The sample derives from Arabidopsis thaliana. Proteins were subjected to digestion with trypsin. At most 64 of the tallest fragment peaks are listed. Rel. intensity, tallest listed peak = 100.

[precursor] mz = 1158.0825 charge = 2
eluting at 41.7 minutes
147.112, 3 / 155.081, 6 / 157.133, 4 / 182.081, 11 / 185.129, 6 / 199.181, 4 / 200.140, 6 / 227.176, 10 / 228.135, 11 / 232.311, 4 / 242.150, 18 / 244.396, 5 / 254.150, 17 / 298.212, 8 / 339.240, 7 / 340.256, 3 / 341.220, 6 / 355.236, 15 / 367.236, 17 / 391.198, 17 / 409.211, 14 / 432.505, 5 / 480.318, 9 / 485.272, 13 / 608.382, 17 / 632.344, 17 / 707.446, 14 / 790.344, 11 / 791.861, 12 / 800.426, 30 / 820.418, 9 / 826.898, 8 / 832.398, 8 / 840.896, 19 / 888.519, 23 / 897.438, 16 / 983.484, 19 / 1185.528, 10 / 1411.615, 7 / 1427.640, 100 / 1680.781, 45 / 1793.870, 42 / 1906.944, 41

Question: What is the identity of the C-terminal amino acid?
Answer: Y (tyrosine).

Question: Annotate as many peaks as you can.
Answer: int(PG) = 155.081 | y1 = 182.081 | int(LI-CO) = 199.181 | int(QV-CO) = 200.140 | int(LI) = 227.176 | int(QV) = 228.135 | int(IQ) = 242.150 | int(PGV) = 254.150 | int(IQV) = 341.220 | int(LIQ) = 355.236 | int(PGVL) = 367.236 | y3-H2O = 391.198 | y3 = 409.211 | int(PGVLI) = 480.318 | b4 = 485.272 | b5 = 632.344 | b7 = 820.418 | b15²⁺ = 840.896 | y8 = 888.519 | b16²⁺ = 897.438 | b8 = 983.484 | b12 = 1427.640 | b15 = 1680.781 | b16 = 1793.870 | b17 = 1906.944

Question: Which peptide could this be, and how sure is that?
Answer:
#1 KEQVFSTYSDNQPGVLIQVY, probability 0.99

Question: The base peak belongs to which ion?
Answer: m/z 1427.640 corresponds to b12, i.e. the first 12 residues (KEQVFSTYSDNQ), charge 1+.

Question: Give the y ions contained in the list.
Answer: y1, y3 and y8.